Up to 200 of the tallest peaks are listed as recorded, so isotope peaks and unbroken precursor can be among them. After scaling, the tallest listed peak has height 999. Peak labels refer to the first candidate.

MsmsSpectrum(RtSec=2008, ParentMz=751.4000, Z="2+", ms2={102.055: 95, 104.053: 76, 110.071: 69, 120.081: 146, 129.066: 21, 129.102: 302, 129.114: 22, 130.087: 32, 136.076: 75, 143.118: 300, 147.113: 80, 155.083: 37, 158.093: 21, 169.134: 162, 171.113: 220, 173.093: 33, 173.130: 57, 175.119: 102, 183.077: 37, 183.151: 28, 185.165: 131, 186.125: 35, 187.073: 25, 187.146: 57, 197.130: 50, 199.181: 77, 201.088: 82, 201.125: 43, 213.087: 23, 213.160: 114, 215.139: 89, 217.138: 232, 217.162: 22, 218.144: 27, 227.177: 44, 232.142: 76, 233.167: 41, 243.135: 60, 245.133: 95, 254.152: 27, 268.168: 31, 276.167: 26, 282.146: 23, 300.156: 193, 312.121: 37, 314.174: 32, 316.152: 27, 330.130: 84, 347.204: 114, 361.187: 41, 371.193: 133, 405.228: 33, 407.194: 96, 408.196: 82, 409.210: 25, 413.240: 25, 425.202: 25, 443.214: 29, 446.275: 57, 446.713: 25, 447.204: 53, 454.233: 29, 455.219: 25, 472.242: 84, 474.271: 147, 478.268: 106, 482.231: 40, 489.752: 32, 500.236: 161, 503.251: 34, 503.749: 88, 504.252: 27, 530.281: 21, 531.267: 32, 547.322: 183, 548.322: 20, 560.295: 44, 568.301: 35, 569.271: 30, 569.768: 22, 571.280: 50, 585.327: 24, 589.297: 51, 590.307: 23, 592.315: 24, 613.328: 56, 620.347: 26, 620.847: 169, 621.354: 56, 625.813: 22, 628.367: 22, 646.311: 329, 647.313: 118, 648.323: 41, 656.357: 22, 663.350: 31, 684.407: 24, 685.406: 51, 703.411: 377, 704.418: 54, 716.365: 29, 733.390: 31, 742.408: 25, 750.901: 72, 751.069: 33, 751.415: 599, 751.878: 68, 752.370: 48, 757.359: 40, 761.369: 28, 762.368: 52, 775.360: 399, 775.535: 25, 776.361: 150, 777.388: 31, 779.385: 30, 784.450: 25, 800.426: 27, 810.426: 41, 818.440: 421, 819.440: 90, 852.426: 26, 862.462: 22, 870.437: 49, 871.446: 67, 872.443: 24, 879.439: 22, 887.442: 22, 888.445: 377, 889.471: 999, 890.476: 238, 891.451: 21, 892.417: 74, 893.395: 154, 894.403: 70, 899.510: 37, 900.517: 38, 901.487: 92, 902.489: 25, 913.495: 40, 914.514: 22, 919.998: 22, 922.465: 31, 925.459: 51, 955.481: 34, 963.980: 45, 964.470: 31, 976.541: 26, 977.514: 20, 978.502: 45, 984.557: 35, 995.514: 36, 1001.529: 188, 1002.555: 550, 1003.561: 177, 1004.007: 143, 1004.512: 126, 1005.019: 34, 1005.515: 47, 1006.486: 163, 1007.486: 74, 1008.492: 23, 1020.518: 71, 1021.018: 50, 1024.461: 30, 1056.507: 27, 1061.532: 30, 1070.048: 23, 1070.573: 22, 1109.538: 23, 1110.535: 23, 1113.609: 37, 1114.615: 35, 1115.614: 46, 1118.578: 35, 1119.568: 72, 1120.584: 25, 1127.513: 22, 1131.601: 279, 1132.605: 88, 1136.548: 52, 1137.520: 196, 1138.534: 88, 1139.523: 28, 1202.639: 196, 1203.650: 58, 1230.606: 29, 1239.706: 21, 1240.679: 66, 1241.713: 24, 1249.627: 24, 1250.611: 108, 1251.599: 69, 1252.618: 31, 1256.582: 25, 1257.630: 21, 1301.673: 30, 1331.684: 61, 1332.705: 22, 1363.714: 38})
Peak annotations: y1 175.119, y2 276.167, y3 347.204, y4 446.275, y5 547.322, y7 703.411, y8 818.440, y9 889.471, y10 1002.555, y11 1131.601, y12 1202.639, y13 1331.684, b2 171.113, b3 300.156, b4 371.193, b5 500.236, b10 955.481, y1-NH3 158.093, y7-H2O 685.406, y8-H2O 800.426, y10-H2O 984.557, b3-H2O 282.146, a2 143.118, a5 472.242, internal AT-H2O 155.083, internal AT 173.093, internal VT-CO 173.130, internal EA-H2O 183.077, internal AD 187.073, internal EA 201.088, internal VT 201.125, internal IE-CO 215.139, internal IE 243.135, internal EAE-H2O 312.121, internal IEA 314.174, internal EAE 330.130, internal IEAE 443.214, immonium E 102.055, immonium R 129.114, y5 isotope 548.322, y7 isotope 704.418, y8 isotope 819.440, y9 isotope 890.476, y10 isotope 1003.561, y11 isotope 1132.605, y12 isotope 1203.650
Assignment: GIEAEIADGVTVATR (high, 99%)
Theoretical neutral mass: 1500.7784 Da | Intensity explained: 39% | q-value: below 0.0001 | Organism: Methanococcus maripaludis | Residues the ladder does not order: G1-I2, G9-V10
Likely interfering peptide: IM[Oxidation]PGIHPNGGM[Oxidation]IIIEGDIEGR (3+), giving y2 232.142, y4 474.271, y5 589.297, y7 775.360, y8 888.445, y9 1001.529, y10 1114.615, b11 1137.520, b12 1250.611

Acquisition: Species in the dataset: Nitratidesulfovibrio vulgaris str. Hildenborough and Methanococcus maripaludis S2. Sample conditions: treatment: monoculture; material: whole cells; medium: CCMA medium, anaerobic, 37 °C; time: stationary phase. Enzyme: trypsin. Fragmentation was carried out by HCD, with Orbitrap Exploris 480 as the instrument.